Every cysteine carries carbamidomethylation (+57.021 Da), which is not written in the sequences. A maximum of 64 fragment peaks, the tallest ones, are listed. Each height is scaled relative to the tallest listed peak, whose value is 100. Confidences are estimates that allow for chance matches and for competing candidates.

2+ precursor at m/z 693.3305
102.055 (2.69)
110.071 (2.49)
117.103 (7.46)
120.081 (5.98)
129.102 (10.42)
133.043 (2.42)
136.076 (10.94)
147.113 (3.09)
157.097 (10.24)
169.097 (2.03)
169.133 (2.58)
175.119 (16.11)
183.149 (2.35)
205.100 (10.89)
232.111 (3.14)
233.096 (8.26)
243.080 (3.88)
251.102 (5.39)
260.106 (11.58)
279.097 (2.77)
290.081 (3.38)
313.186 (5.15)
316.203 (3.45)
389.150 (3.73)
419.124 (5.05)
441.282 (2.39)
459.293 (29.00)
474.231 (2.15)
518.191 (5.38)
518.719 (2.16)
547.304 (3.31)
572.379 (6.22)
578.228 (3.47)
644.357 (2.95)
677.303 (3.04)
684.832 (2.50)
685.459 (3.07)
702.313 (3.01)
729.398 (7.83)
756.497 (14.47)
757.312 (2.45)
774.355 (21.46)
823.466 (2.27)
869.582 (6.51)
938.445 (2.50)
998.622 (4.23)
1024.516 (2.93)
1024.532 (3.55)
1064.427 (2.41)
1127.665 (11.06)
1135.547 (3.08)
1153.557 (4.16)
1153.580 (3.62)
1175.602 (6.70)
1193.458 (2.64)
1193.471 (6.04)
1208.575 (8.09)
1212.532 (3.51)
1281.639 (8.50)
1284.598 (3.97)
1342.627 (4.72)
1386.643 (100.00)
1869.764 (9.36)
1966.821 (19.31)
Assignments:
175.119,y1 +R
547.304,y4 +ICV
1024.532,y8
1153.557,y9 +E
1284.598,y10 +M
233.096,b2 +TM
1135.547,y9-H2O
205.100,a2
102.055,immonium E
120.081,immonium F
133.043,immonium C(cam)
Sequence: TMESDKFICVR
How sure: leaning
Alternatives: none found
Neutral mass: 1384.646 Da

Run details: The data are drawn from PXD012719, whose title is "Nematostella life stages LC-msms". Biological source: Nematostella vectensis. The protease used was trypsin. The instrument was Q Exactive. Fragments with a clear isotope pattern were recalculated as singly charged ions.